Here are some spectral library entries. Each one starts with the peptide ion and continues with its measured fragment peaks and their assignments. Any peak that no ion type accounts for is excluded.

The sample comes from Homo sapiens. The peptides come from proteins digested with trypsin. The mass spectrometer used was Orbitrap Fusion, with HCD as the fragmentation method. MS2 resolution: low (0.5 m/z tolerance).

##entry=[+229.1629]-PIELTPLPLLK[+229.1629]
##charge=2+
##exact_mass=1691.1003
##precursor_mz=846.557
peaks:
376.4:60 (y1) / 412.3:31 (a2) / 440.4:17 (b2) / 489.5:18 (y2) / 569.5:50 (b3) / 682.6:47 (b4) /
699.6:100 (y4) / 700.5:20 (y4 isotope) / 783.5:76 (b5) / 812.6:22 (y5) / 837.9:21 (parent-H2O^2) / 862.7:9 (b6-H2O) /
909.7:74 (y6) / 993.8:35 (b7) / 1010.8:41 (y7) / 1123.9:12 (y8) / 1203.7:10 (b9) / 1253.0:10 (y9) /
1348.9:10 (y10-NH3)
//
Assignment confidence: confident, 99%